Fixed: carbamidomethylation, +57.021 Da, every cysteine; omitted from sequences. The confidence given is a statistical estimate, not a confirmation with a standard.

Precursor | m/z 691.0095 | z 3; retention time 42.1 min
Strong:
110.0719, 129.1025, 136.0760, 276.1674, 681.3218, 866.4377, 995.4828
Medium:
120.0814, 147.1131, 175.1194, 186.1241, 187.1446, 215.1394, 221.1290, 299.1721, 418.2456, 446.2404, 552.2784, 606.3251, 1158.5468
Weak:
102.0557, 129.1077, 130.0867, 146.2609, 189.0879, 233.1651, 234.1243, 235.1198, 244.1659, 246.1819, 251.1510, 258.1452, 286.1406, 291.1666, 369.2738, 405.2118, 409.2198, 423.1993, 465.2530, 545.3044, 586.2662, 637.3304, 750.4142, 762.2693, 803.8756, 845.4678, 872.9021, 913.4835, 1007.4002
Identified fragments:
- imm. E, 102.0557
- imm. H, 110.0719
- imm. F, 120.0814
- imm. Y, 136.0760
- y1, 175.1194
- internal GK, 186.1241
- a2, 187.1446
- b2, 215.1394
- internal IH, 251.1510
- internal KE, 258.1452
- y2, 276.1674
- internal GDL, 286.1406
- y3, 405.2118
- internal TIHG, 409.2198
- internal IHGD, 423.1993
- y4, 552.2784
- b6, 637.3304
- y5, 681.3218
- b7, 750.4142
- y13^2, 803.8756
- y7, 866.4377
- b8, 913.4835
- y8, 995.4828
- y9, 1158.5468
Possible identities:
1. LTIHGDLYYEGKEFETR (confidence 99%)
Precursor error: +0.4 ppm; Share of listed intensity explained: 66%; Cleavages seen: 12 of 16; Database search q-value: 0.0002; Measured neutral mass: 2070.007 Da; Residues the ladder does not order: L1-T2, I3-H4, G5-D6, G11-K12

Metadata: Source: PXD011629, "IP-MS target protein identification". The sample: material: SDS-PAGE gel band of immunoprecipitate; treatment: immunoprecipitation with monoclonal antibody; extract: antibody pull-down, in-gel digest. For digestion, trypsin was used. Precursor fragmentation: HCD.